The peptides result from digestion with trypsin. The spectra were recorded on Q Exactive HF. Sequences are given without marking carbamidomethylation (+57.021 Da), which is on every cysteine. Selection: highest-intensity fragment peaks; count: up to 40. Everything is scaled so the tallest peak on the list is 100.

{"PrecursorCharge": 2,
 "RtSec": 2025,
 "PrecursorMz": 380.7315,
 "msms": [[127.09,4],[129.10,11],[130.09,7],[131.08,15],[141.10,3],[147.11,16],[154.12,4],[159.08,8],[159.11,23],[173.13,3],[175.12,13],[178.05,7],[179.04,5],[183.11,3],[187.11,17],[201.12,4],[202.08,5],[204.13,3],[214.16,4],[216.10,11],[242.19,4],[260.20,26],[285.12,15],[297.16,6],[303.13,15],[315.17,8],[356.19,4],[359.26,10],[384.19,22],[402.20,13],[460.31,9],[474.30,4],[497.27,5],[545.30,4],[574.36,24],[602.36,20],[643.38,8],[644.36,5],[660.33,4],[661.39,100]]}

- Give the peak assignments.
  129.10 is y1-H2O+, 130.09 is y1-NH3+, 147.11 is y1+, 159.11 is a2+, 173.13 is internal-TV-CO, 183.11 is internal-TV-H2O, 187.11 is b2+, 201.12 is internal-TV, 202.08 is internal-SN, 216.10 is internal-NT, 242.19 is y2-H2O+, 260.20 is y2+, 285.12 is internal-SNT-H2O, 297.16 is internal-NTV-H2O, 303.13 is internal-SNT, 315.17 is internal-NTV, 359.26 is y3+, 384.19 is b4-H2O+, 402.20 is b4+, 460.31 is y4+, 574.36 is y5+, 643.38 is y6-H2O+, 644.36 is y6-NH3+, 661.39 is y6+

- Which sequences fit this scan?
  VSNTVLK
Assignment confidence: near certain

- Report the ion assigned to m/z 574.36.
  m/z 574.36 corresponds to y5+, i.e. the last 5 residues (NTVLK), charge 1+.

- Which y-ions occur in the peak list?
  y1, y2, y3, y4, y5 and y6.

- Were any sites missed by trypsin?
  It has none.